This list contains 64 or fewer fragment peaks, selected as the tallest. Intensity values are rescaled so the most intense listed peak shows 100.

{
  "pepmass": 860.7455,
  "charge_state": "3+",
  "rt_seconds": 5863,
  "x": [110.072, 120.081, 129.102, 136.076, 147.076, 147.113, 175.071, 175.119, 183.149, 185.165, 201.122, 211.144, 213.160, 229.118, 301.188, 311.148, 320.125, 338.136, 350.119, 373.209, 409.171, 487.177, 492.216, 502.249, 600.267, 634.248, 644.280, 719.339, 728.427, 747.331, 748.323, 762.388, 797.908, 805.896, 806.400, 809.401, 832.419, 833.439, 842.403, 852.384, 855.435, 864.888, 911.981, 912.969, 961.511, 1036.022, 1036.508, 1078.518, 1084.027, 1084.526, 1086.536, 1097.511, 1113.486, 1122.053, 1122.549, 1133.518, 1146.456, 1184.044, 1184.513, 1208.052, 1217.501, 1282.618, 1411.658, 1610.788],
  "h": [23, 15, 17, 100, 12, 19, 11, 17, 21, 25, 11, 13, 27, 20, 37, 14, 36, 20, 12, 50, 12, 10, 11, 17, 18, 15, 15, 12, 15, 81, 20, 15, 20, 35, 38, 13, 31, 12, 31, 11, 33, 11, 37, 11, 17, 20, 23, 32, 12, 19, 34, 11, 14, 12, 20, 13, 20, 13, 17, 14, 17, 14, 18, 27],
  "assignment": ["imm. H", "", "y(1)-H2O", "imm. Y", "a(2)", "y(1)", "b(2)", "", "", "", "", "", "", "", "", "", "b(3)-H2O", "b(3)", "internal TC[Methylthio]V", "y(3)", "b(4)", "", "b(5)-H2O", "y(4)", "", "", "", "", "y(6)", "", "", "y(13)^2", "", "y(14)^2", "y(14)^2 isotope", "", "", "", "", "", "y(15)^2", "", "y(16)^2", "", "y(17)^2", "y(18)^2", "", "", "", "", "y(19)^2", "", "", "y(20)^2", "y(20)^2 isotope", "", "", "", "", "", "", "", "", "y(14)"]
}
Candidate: SSYATC[Methylthio]VLVSEEDTHAIIIEPEK
Match confidence: confident, 99%
Runners-up: nothing close
Mods: methylthio (MMTS) blocking on C6
Precursor mass error: +0.5 ppm
Backbone bonds with an ion: 13 of 22
Measured neutral mass: 2579.215 Da
Stretches of unproven order: E11-I17, P21-E22

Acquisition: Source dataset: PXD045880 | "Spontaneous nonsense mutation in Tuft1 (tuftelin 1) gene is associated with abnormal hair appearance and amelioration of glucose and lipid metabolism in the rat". Sample origin: Rattus norvegicus. Conditions of this sample: strain: BXH6 recombinant inbred; material: liver; genotype: Tuft1 nonsense mutant. Peptides were generated by digestion with trypsin. The instrument was Orbitrap Exploris 480, and the fragmentation method was HCD.